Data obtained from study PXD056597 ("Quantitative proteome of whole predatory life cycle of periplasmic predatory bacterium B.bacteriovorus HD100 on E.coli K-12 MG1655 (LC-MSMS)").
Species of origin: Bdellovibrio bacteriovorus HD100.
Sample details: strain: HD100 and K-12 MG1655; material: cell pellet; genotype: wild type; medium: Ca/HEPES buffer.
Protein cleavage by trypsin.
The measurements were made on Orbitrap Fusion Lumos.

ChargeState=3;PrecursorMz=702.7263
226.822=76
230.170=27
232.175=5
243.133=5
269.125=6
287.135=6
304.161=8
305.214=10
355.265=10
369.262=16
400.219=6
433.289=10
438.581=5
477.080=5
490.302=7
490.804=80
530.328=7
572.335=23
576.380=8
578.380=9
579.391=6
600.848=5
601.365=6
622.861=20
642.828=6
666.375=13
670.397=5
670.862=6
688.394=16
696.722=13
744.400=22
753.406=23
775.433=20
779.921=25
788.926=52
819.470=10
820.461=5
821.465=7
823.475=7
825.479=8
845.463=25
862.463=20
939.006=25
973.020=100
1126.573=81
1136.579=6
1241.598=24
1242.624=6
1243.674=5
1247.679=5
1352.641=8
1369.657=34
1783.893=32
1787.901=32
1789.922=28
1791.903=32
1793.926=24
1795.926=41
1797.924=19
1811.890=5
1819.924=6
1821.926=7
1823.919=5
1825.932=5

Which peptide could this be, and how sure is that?
(tmtpro)-K(tmtpro)QDYTSSSALLER, 99%

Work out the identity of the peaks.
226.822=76 n/a
230.170=27 n/a
232.175=5 n/a
243.133=5 int LE
269.125=6 n/a
287.135=6 y2-17
304.161=8 y2
305.214=10 cleaved tag
355.265=10 n/a
369.262=16 b1^2+
400.219=6 y3-17
433.289=10 b2^2+
438.581=5 n/a
477.080=5 n/a
490.302=7 n/a
490.804=80 b3^2+
530.328=7 y4
572.335=23 b4^2+
576.380=8 n/a
578.380=9 n/a
579.391=6 n/a
600.848=5 n/a
601.365=6 y5
622.861=20 b5^2+
642.828=6 n/a
666.375=13 b6^2+
670.397=5 n/a
670.862=6 n/a
688.394=16 y6
696.722=13 parent-18^3+
744.400=22 b8-18^2+
753.406=23 b8^2+
775.433=20 y7
779.921=25 b9-18^2+
788.926=52 b9^2+
819.470=10 n/a
820.461=5 n/a
821.465=7 n/a
823.475=7 n/a
825.479=8 n/a
845.463=25 b10^2+
862.463=20 y8
939.006=25 n/a
973.020=100 n/a
1126.573=81 y10
1136.579=6 n/a
1241.598=24 y11
1242.624=6 n/a
1243.674=5 n/a
1247.679=5 n/a
1352.641=8 y12-17
1369.657=34 y12
1783.893=32 n/a
1787.901=32 n/a
1789.922=28 n/a
1791.903=32 n/a
1793.926=24 n/a
1795.926=41 n/a
1797.924=19 n/a
1811.890=5 n/a
1819.924=6 n/a
1821.926=7 n/a
1823.919=5 n/a
1825.932=5 n/a

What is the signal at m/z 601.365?
That's y5 at m/z 601.365, in other words the last 5 residues (ALLER), charge 1+.

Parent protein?
Putative soluble lytic transglycosylase (mltE, Q6MNV6), residues 393 to 405.

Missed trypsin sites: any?
The number of missed sites is 1: after K1.

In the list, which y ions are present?
y2, y4, y5, y6, y7, y8, y10, y11 and y12.